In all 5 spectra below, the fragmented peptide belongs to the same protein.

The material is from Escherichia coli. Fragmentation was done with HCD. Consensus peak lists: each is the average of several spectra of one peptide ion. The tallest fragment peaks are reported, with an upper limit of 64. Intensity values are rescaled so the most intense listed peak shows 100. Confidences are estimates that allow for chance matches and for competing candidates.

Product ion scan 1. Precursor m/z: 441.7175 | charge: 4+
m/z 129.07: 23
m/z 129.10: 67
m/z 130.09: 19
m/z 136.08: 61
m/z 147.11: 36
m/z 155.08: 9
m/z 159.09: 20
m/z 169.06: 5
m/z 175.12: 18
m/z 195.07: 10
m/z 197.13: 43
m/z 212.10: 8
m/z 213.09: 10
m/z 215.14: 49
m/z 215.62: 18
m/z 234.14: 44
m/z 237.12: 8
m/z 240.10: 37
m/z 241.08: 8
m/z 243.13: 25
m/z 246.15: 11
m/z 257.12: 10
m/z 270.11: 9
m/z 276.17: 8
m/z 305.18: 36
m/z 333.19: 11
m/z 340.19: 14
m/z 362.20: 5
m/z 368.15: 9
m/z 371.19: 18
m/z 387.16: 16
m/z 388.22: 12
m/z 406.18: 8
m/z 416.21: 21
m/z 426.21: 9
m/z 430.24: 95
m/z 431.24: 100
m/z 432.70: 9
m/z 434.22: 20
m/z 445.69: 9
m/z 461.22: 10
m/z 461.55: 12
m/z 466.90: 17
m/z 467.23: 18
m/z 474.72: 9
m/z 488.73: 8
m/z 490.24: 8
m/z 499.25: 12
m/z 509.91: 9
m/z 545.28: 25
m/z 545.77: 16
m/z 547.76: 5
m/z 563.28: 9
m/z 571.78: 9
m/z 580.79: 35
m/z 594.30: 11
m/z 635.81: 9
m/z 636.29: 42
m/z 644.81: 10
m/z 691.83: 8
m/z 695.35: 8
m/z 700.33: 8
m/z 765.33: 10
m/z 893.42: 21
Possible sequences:
#1 LEQQALM(cam)KESDEASK (prob. 98%)
Fragment annotation:
y1-H2O: 129.10
y1-NH3: 130.09
y1: 147.11
a2: 215.14
y2: 234.14
b2: 243.13
y3: 305.18
b3: 371.19
y4-H2O: 416.21
y4: 434.22
b4: 499.25
y6: 636.29
y7: 765.33
y8: 893.42

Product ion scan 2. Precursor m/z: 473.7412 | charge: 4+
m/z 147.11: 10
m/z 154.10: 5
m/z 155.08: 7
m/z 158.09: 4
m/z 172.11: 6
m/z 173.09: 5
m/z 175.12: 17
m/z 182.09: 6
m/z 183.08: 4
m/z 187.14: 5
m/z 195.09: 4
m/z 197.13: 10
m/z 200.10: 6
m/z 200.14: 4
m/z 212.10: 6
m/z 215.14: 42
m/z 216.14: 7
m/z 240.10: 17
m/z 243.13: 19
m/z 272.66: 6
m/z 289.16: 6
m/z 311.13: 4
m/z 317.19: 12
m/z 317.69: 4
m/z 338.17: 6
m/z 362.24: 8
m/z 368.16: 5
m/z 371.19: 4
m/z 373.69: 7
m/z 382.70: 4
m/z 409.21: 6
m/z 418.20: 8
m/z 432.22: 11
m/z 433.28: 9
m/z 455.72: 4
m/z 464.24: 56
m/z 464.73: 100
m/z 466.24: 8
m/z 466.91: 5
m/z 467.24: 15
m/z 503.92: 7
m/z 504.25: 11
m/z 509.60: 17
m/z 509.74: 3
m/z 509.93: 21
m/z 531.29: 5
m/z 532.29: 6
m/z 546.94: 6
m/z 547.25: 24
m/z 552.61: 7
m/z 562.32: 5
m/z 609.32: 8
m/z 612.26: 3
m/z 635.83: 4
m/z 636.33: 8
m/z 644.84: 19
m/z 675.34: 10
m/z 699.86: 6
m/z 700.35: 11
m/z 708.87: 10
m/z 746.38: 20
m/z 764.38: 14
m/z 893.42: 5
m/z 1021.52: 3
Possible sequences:
#1 LEQQALM(cam)KESDEASKK (prob. 95%)
Fragment annotation:
y1: 147.11
a2: 215.14
b2: 243.13
y5-H2O++: 272.66
y3: 362.24
b3: 371.19
y4: 433.28
y5: 562.32
y7: 764.38
y8: 893.42
y9: 1021.52

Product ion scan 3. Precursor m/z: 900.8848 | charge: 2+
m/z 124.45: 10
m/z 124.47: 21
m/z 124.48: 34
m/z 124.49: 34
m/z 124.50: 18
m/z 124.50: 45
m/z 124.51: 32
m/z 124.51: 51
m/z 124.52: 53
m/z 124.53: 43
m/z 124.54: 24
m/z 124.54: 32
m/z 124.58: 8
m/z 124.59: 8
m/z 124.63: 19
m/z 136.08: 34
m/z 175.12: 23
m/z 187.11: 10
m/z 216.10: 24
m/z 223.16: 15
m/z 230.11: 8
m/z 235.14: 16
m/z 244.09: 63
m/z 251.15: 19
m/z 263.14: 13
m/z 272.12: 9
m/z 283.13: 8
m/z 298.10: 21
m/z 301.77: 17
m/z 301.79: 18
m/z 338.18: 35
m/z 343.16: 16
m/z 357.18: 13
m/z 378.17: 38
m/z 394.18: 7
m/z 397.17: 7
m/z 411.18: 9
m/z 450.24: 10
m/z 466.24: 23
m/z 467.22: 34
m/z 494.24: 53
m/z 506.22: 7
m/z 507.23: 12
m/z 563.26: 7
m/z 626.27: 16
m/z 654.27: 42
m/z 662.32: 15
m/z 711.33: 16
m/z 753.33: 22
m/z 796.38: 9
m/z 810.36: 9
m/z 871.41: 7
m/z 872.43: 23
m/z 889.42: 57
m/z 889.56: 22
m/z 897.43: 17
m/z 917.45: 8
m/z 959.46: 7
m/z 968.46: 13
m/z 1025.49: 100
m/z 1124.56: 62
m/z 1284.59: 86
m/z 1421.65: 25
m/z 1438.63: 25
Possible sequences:
#1 GELH(ph)C(cam)VGATTLDEYR (prob. 99%)
Fragment annotation:
immonium Y: 136.08
y1: 175.12
GAT internal: 230.11
y2: 338.18
y3: 467.22
y6: 796.38
y7: 897.43
y8: 968.46
y9: 1025.49
y10: 1124.56
y11: 1284.59

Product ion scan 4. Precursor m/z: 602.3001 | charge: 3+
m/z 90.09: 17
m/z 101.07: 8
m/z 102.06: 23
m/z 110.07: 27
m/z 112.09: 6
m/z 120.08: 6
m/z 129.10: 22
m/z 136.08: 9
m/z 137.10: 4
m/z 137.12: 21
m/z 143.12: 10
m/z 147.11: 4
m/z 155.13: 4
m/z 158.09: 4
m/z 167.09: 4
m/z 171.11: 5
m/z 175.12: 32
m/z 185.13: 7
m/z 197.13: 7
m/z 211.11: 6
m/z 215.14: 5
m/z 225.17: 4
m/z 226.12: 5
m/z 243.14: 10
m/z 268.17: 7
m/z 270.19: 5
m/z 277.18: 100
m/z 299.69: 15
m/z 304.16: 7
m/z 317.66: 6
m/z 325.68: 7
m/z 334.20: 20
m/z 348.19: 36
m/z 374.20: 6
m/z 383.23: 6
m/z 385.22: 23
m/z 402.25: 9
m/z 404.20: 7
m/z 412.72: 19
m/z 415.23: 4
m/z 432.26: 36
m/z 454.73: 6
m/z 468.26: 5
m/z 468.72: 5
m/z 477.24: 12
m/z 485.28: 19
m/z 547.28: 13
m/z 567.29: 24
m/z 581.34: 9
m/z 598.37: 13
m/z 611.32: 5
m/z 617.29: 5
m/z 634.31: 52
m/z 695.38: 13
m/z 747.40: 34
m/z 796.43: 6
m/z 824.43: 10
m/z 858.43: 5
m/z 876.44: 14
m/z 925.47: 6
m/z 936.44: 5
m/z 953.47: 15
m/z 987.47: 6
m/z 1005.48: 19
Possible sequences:
#1 RLDM(cam)LNEELSDKER (prob. 95%)
Fragment annotation:
immonium E: 102.06
immonium R-NH3: 112.09
y1-NH3: 158.09
y1: 175.12
b2: 270.19
y2: 304.16
y5++: 317.66
y6++: 374.20
b3: 385.22
y3-NH3: 415.23
y3: 432.26
y4: 547.28
y5-NH3: 617.29
y5: 634.31
y6: 747.40
y7-H2O: 858.43
y7: 876.44
y8-H2O: 987.47
y8: 1005.48

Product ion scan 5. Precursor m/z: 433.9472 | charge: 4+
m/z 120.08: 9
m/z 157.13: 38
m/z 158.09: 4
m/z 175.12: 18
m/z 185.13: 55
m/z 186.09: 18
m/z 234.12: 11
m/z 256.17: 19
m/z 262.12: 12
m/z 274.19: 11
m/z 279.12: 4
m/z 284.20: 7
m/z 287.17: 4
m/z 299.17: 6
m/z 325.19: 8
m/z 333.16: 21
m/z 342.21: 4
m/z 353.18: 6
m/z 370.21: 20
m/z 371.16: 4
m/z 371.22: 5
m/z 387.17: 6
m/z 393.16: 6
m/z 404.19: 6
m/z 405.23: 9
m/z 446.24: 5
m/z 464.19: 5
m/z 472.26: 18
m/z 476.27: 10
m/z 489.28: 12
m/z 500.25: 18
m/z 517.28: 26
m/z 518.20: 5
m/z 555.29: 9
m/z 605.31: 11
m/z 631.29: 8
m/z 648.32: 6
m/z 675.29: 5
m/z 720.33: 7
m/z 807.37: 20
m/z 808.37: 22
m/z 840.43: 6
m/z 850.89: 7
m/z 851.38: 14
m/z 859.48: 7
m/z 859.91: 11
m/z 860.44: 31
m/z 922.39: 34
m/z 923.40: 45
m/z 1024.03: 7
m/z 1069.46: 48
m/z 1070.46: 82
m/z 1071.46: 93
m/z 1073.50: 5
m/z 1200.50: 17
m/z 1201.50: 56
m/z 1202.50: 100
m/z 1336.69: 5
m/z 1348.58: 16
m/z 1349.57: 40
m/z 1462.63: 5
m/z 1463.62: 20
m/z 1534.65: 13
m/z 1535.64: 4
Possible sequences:
#1 ALANFM(ox)FDSDEAMVR (prob. 99%)
Fragment annotation:
immonium F: 120.08
a2: 157.13
y1-NH3: 158.09
y1: 175.12
b2: 185.13
b3: 256.17
y2: 274.19
LAN internal: 299.17
ANF internal: 333.16
a4: 342.21
b4-NH3: 353.18
b4: 370.21
b4 isotope: 371.22
y7++: 404.19
LANF internal: 446.24
y4: 476.27
a5: 489.28
b5-NH3: 500.25
b5: 517.28
y5: 605.31
y6: 720.33
y7: 807.37
y8: 922.39
y9: 1069.46

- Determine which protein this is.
  Chaperone protein ClpB (clpB, P63284).

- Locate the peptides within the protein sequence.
  GELHCVGATTLDEYR (306-320), LEQQALMKESDEASK (424-438), LEQQALMKESDEASKK (424-439), RLDMLNEELSDKER (440-453), ALANFMFDSDEAMVR (617-631).

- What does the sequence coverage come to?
  In residues: 60 of 857, or 7%.